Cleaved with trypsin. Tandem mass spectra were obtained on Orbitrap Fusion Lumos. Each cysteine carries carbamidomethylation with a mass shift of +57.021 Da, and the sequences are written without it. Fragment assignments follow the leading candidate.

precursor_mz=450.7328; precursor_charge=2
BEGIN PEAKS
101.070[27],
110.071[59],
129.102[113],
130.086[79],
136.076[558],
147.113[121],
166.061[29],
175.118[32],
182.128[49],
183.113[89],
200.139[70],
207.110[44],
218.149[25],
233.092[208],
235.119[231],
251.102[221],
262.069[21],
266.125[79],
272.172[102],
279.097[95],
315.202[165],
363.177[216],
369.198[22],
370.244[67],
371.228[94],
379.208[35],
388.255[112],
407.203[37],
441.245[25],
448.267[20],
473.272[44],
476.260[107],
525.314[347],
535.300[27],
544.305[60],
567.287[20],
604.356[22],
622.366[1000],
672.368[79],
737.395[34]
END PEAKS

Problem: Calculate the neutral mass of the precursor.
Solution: Mass (neutral) 899.451 Da, computed as (m/z − 1.00728) × 2.

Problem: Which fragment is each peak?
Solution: 147.113 = y1 | 388.255 = y3 | 525.314 = y4 | 622.366 = y5 | 737.395 = y6 | 369.198 = y6 2+ | 279.097 = b2 | 129.102 = y1-H2O | 130.086 = y1-NH3 | 370.244 = y3-H2O | 371.228 = y3-NH3 | 251.102 = a2 | 235.119 = int PH | 266.125 = int HQ | 363.177 = int PHQ | 379.208 = int HQI | 476.260 = int PHQI | 101.070 = immonium Q | 110.071 = immonium H | 136.076 = immonium Y

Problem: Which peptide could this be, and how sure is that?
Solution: YDPHQIK
Estimated probability: 0.99

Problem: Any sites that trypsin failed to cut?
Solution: None.